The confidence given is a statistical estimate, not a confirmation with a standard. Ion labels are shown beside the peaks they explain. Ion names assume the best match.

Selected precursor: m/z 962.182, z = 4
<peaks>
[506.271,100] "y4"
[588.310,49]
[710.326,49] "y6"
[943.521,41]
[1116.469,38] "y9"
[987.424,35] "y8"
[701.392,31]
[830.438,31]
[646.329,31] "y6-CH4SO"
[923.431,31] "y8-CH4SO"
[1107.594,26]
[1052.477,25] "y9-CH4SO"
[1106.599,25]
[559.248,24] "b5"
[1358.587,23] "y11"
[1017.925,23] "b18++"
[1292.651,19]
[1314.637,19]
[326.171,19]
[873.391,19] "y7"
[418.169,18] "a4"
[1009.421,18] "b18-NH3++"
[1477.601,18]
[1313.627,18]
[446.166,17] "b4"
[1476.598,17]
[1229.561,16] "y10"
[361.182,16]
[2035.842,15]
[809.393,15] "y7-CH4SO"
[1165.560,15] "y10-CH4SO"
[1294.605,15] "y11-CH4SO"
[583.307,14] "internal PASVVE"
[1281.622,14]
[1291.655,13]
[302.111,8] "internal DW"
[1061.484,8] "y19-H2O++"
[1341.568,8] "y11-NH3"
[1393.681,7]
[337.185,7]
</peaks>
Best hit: GSDWLGDQDAIHYM(ox)TEQAPASVVELENYGM(ox)PFSR [90%]
PTMs: oxidation on M14 and oxidation on M30
Calculated mass: 3844.6985 Da
Matched intensity: 59%
Bond coverage: 10 of 33
Measured neutral mass: 3844.699 Da
Likely interfering peptide: EQPLDEEM(ox)KEAFQNAYLELGGLGER, charge 3, m/z 961.46; its peaks: 361.182: y3 | 588.310: y6 | 701.392: y7 | 830.438: y8 | 943.521: y9 | 1291.655: y12

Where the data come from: The sample analysed here came from Mus musculus. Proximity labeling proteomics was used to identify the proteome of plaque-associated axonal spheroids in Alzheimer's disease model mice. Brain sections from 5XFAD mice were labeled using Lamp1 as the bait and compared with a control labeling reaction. Digest: trypsin. Mass spectrometer Q Exactive, fragmentation HCD.